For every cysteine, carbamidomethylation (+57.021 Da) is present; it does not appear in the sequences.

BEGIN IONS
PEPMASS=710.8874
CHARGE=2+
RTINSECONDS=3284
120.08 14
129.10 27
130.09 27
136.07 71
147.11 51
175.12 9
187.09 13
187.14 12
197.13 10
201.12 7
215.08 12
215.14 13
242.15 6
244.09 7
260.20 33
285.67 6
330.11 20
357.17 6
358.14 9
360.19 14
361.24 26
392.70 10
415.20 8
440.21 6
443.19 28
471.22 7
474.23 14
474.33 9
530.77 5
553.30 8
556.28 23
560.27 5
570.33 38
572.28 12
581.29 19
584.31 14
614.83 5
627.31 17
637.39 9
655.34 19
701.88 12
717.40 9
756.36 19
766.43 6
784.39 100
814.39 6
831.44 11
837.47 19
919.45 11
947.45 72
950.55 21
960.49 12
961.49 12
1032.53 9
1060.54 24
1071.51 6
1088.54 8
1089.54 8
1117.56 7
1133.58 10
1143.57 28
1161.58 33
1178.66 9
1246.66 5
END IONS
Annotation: {"y1-H2O": 129.10, "y1-NH3": 130.09, "immonium Y": 136.07, "y1": 147.11, "b2-CH4SO": 197.13, "y2": 260.20, "b3": 358.14, "y3": 361.24, "b4": 471.22, "y4": 474.33, "b5": 584.31, "y5": 637.39, "b6": 655.34, "p-H2O^2+": 701.88, "y6": 766.43, "b7": 784.39, "y7": 837.47, "a8": 919.45, "b8": 947.45, "y8": 950.55, "b9": 1060.54, "b10-H2O": 1143.57, "b10": 1161.58}
Top hit: M(+15.99)LD(-18.01)ILAEYLTIK 65%

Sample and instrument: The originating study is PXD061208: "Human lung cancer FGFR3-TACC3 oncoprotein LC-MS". Species of origin: Homo sapiens. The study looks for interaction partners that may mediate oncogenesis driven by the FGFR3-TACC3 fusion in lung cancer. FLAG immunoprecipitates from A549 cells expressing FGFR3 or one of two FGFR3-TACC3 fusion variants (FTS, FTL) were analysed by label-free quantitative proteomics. Recorded for this sample: strain: A549; material: cell lysate immunoprecipitate; extract: anti-FLAG immunoprecipitation. Proteins were proteolysed with trypsin. Mass spectrometer: Orbitrap Exploris 480. Fragmentation method: HCD.